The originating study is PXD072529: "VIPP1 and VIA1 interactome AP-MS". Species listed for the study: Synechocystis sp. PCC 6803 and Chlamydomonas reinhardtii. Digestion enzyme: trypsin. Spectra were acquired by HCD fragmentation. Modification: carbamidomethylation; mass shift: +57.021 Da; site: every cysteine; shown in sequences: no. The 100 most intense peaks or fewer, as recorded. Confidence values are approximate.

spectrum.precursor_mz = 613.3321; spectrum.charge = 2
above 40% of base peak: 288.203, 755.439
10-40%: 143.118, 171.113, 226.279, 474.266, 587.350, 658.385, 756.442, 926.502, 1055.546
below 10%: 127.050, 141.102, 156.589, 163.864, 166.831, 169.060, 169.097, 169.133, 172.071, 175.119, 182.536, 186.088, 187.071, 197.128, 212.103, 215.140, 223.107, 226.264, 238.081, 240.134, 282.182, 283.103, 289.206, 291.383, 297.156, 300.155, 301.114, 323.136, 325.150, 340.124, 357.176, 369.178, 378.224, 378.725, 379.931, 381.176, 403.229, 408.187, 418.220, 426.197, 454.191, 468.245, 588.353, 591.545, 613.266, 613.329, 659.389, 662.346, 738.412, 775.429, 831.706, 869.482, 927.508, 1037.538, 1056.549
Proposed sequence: GLEGNPAIADIR (prob. 0.99)
Monoisotopic mass: 1224.6463 Da | Error: +2.8 ppm | Matched intensity: 81% | Bonds covered: 10 of 11 | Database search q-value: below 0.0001 | Protein match: Serine hydroxymethyltransferase (CHLRE_06g293950v5, A0A2K3DQH9) | Protein positions: 454-465 | Order not shown by the fragments: G1-L2
Identified fragments: int(PA-28) at 141.10; a2 at 143.12; int(EG-18) at 169.06; int(PA) at 169.10; b2 at 171.11; int(GN) at 172.07; y1 at 175.12; int(EG) at 187.07; int(NP) at 212.10; int(PAI) at 282.18; int(EGN-18) at 283.10; y2 at 288.20; y2 isotope at 289.21; b3 at 300.16; int(EGN) at 301.11; b4 at 357.18; y7(2+) at 378.22; y7(2+) isotope at 378.73; y3 at 403.23; b5-17 at 454.19; int(PAIAD) at 468.25; y4 at 474.27; y5 at 587.35; y5 isotope at 588.35; prec(2+) at 613.33; y6 at 658.39; y6 isotope at 659.39; y7-17 at 738.41; y7 at 755.44; y7 isotope at 756.44; y8 at 869.48; y9 at 926.50; y9 isotope at 927.51; y10-18 at 1037.54; y10 at 1055.55; y10 isotope at 1056.55